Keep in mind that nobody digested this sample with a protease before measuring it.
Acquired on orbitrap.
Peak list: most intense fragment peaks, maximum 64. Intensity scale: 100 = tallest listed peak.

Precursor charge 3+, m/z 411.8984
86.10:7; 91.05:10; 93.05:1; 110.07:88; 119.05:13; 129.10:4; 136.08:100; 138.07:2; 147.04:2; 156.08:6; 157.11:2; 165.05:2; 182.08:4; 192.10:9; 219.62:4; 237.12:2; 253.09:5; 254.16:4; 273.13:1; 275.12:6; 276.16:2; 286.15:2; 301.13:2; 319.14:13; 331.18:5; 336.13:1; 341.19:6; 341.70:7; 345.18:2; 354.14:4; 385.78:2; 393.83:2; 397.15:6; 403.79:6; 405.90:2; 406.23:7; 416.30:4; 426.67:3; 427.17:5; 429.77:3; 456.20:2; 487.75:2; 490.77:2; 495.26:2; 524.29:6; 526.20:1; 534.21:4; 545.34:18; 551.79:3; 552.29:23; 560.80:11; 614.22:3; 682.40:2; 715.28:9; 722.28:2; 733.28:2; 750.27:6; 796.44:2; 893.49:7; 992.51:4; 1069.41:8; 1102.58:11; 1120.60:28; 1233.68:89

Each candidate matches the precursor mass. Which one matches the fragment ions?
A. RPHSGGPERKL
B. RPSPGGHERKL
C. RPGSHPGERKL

B, peptide RPSPGGHERKL. b and y ion matches: 8 for A, 15 for B and 8 for C.

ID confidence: secure
Annotation: Imm-L/I (86.10), Imm-H (110.07), b2 (254.16), b3 (341.19), y5(2+) (341.70), b7(2+) (345.18), p-H2O(3+) (405.90), p-NH3(3+) (406.23), y3 (416.30), b9(2+) (487.75), y9(2+) (490.77), b5 (495.26), a6 (524.29), y4 (545.34), b10(2+) (551.79), b6 (552.29), y5 (682.40), y7 (796.44), y8 (893.49), b10 (1102.58), p (1233.68)